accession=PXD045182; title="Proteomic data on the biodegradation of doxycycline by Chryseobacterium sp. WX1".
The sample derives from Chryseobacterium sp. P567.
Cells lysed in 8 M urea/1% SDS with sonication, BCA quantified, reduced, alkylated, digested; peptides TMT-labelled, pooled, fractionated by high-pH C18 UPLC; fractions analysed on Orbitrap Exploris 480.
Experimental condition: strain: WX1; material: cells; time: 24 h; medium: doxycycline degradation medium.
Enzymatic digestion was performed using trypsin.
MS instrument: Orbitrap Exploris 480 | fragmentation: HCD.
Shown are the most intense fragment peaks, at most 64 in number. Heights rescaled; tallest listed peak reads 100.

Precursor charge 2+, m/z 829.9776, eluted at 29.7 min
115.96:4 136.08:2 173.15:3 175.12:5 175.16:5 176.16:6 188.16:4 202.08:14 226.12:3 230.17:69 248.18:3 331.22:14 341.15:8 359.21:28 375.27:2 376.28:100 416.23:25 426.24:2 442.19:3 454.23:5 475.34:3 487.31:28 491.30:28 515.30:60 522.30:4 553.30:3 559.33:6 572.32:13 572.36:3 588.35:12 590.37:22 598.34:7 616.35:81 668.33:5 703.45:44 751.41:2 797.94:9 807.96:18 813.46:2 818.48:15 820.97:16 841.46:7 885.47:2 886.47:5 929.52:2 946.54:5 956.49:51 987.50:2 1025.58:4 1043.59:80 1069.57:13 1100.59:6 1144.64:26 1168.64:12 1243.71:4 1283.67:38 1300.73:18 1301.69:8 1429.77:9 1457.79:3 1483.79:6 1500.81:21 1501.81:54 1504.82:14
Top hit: (tmt)-EGVTPQDIVDK(tmt)
Conf.: 0.90
Chemical formula: C67[13C]8H125N15[15N]2O24; Theoretical neutral mass: 1657.9292 Da; Mass error: +6.9 ppm; Share of listed intensity explained: 79%; Bonds covered: 10 of 10; Order not shown by the fragments: none
Ion assignments: 226.12 internal PQ; 230.17 whole tag; 331.22 a1; 341.15 internal PQD; 359.21 b1; 376.28 y1; 416.23 b2; 426.24 internal VTPQ; 442.19 internal TPQD; 454.23 internal PQDI; 487.31 a3; 491.30 y2; 515.30 b3; 522.30 y7^2; 553.30 internal PQDIV; 572.36 y3-18; 588.35 a4; 590.37 y3; 598.34 b4-18; 616.35 b4; 668.33 internal PQDIVD; 703.45 y4; 813.46 a6; 818.48 y5; 820.97 precursor-18^2; 841.46 b6; 929.52 y6-17; 946.54 y6; 956.49 b7; 1025.58 y7-18; 1043.59 y7; 1069.57 b8; 1144.64 y8; 1168.64 b9; 1243.71 y9; 1283.67 b10; 1300.73 y10